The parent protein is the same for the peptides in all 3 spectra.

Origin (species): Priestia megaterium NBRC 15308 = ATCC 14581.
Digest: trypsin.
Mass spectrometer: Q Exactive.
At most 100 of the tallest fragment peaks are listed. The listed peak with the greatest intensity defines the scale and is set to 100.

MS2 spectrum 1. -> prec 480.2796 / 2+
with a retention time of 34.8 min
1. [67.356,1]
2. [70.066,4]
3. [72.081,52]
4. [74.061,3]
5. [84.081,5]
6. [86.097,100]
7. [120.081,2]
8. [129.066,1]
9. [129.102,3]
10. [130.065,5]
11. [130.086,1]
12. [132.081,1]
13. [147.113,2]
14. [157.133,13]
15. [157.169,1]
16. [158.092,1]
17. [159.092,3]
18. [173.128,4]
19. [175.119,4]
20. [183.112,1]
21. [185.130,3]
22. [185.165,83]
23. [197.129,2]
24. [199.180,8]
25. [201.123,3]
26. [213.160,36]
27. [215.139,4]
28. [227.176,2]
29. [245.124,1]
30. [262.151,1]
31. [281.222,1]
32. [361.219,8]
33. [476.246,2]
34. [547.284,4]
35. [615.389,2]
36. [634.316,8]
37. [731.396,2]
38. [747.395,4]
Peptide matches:
1) VLLSADVSR (very high)
Peak labels: Imm-V (72.081), Imm-L/I (86.097), y1-NH3 (158.092), internal-LS-CO (173.128), y1 (175.119), internal-LS-H2O (183.112), a2 (185.165), internal-LL-CO (199.180), internal-LS (201.123), b2 (213.160), internal-LL (227.176), y2-NH3 (245.124), y2 (262.151), y3 (361.219), y4 (476.246), y5 (547.284), y6 (634.316), y7 (747.395)

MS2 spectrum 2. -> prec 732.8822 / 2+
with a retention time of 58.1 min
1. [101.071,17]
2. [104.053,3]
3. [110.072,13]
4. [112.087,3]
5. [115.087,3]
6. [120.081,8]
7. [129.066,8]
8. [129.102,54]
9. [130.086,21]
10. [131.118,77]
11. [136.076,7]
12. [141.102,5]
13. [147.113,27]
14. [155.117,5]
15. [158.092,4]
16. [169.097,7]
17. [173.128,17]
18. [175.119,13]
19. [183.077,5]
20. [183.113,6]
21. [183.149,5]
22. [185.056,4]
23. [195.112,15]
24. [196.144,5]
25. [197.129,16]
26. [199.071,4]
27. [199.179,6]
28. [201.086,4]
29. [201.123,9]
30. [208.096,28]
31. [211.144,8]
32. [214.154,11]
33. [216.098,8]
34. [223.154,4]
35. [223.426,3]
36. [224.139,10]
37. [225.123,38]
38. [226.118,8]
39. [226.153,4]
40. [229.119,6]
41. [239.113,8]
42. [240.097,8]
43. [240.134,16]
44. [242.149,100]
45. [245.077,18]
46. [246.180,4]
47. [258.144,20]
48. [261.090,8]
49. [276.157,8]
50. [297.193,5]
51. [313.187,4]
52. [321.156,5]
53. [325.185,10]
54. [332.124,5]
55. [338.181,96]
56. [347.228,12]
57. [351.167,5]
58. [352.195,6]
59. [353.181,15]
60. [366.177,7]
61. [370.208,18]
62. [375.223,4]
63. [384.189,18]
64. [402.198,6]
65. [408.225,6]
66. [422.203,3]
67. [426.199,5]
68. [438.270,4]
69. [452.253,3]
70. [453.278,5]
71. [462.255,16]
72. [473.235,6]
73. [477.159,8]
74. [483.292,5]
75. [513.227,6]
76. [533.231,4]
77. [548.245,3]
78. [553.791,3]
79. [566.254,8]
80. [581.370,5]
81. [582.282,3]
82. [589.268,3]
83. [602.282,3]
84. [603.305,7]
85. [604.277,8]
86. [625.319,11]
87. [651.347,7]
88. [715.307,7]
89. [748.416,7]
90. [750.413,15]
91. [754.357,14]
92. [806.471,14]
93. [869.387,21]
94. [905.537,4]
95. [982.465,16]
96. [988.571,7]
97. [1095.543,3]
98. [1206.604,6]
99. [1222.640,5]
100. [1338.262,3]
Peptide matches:
1) LQQLIDEYSVEK (very high)
Peak labels: Imm-Q (101.071), y1-H2O (129.102), y1-NH3 (130.086), Imm-Y (136.076), y1 (147.113), a2 (214.154), b2-H2O (224.139), b2-NH3 (225.123), b2 (242.149), y2-H2O (258.144), y2 (276.157), b3-H2O (352.195), b3-NH3 (353.181), b3 (370.208), y3 (375.223), y4 (462.255), b4 (483.292), y10-H2O++ (603.305), y5 (625.319), y6 (754.357), y7 (869.387), y8 (982.465)

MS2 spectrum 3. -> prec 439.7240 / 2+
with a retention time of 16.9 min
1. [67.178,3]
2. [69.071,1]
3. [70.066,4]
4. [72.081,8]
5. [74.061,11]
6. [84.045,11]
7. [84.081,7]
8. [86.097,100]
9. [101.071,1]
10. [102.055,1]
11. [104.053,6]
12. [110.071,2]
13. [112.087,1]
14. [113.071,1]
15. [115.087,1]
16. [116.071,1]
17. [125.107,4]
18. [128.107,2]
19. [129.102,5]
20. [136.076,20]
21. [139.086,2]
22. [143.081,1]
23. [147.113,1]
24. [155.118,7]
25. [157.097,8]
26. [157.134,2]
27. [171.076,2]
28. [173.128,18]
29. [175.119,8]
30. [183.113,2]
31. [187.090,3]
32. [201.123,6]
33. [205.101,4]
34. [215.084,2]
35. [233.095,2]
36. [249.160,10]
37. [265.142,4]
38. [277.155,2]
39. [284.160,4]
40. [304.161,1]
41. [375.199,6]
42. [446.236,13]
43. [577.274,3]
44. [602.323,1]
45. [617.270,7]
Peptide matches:
1) LSTMAAER (very high)
Peak labels: Imm-T (74.061), Imm-E-H2O (84.045), Imm-L/I (86.097), Imm-E (102.055), Imm-M (104.053), Imm-R-NH3 (112.087), internal-AA-CO (115.087), internal-AA (143.081), a2 (173.128), y1 (175.119), b2-H2O (183.113), b2 (201.123), internal-TM-CO (205.101), internal-TM-H2O (215.084), internal-TM (233.095), b3-H2O (284.160), y2 (304.161), y3 (375.199), y4 (446.236), y5 (577.274)

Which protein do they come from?
Putative pre-16S rRNA nuclease (BG04_1601, A0A0B6ACT4).

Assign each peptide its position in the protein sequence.
LQQLIDEYSVEK (45-56), LSTMAAER (98-105), VLLSADVSR (106-114).

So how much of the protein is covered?
Together they cover 29 out of 138 residues (21%).